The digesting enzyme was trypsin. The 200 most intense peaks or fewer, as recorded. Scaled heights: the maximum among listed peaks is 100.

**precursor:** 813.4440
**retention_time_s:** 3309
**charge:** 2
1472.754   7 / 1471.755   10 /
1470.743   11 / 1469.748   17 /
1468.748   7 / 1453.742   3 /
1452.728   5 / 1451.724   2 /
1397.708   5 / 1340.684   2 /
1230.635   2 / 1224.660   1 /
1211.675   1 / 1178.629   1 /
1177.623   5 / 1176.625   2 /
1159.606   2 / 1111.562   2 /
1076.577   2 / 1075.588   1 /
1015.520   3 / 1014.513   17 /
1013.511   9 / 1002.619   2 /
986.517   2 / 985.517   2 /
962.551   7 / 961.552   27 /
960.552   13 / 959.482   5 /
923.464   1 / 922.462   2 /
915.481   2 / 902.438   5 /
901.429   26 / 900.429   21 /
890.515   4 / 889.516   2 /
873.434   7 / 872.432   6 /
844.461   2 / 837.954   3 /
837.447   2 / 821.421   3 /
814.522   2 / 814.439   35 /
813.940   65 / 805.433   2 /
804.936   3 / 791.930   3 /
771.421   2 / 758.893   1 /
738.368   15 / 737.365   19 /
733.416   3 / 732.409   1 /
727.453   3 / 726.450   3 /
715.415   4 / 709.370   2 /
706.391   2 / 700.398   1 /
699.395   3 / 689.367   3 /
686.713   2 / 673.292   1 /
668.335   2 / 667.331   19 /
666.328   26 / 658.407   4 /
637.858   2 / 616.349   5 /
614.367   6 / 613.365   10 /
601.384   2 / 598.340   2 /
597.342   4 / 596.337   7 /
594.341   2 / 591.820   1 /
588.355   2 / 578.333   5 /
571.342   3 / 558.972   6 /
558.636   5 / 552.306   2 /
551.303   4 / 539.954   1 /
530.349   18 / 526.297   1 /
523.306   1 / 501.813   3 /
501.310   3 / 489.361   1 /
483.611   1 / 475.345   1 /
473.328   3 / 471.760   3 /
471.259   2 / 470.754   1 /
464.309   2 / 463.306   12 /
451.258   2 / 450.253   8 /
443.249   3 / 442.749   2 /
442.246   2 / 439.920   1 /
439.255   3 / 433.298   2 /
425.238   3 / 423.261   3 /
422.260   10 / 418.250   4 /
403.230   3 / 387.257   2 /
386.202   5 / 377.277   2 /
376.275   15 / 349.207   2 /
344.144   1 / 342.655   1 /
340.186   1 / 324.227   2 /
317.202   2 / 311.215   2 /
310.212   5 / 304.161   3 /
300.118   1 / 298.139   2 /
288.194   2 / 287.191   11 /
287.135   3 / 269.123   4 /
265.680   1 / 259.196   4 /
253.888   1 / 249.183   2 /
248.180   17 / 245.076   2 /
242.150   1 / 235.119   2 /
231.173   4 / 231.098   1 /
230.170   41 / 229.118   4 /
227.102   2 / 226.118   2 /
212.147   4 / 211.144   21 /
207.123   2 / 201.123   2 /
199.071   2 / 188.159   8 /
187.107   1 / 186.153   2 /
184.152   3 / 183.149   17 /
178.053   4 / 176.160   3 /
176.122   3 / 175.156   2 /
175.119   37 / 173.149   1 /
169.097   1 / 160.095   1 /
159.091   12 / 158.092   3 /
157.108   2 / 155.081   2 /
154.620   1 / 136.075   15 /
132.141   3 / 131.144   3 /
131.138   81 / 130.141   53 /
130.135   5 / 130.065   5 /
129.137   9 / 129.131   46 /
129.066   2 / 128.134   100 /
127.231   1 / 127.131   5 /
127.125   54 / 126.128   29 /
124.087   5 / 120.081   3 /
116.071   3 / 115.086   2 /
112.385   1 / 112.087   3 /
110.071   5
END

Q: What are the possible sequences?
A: [TMT6plex]-GYTDAYLPIVER 99%

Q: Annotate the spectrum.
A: 112.087 = imm(R-NH3); 126.128 = reporter ion; 127.125 = reporter ion; 127.131 = reporter ion; 128.134 = reporter ion; 129.131 = reporter ion; 129.137 = reporter ion; 130.135 = reporter ion; 130.141 = reporter ion; 131.138 = reporter ion; 131.144 = reporter ion; 132.141 = reporter ion iso1; 136.075 = imm(Y); 157.108 = y1-H2O; 158.092 = y1-NH3; 175.119 = y1; 176.122 = y1 iso1; 230.170 = tag ion; 231.173 = tag ion iso1; 259.196 = a1; 287.135 = y2-NH3; 287.191 = b1; 288.194 = b1 iso1; 304.161 = y2; 310.212 = int(PIV); 311.215 = int(PIV) iso1; 324.227 = int(LPI); 386.202 = y3-NH3; 403.230 = y3; 422.260 = a2; 423.261 = a2 iso1; 439.255 = int(PIVE); 450.253 = b2; 451.258 = b2 iso1; 523.306 = a3; 551.303 = b3; 552.306 = b3 iso1; 596.337 = y5-NH3; 597.342 = y5-NH3 iso1; 598.340 = y5-NH3 iso2; 613.365 = y5; 614.367 = y5 iso1; 666.328 = b4; 667.331 = b4 iso1; 668.335 = b4 iso2; 709.370 = a5; 726.450 = y6; 737.365 = b5; 738.368 = b5 iso1; 872.432 = a6; 889.516 = y7; 900.429 = b6; 960.552 = y8; 985.517 = a7; 986.517 = a7 iso1; 1013.511 = b7; 1159.606 = y10-NH3; 1176.625 = y10

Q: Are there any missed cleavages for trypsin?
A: No, none.

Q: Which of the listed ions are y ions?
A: y1, y2, y3, y5, y6, y7, y8 and y10.